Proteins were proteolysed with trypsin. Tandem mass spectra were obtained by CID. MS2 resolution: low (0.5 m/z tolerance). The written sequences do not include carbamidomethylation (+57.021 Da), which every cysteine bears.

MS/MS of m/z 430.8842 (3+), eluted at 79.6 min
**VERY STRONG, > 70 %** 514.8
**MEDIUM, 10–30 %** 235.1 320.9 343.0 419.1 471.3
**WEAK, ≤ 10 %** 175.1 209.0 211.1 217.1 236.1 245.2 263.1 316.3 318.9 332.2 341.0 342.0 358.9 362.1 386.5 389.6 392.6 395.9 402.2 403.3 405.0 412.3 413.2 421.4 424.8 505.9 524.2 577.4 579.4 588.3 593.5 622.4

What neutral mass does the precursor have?
Multiplying (m/z − 1.00728) by 3 gives a neutral mass of 1289.631 Da.

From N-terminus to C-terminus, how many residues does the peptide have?
Number of residues: 11.

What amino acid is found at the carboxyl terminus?
The residue is lysine (K).

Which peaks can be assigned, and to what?
514.8	y9²⁺
263.1	b2
235.1	a2
471.3	y8²⁺ or b8-H2O²⁺

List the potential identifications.
DFSYFGELGKK, high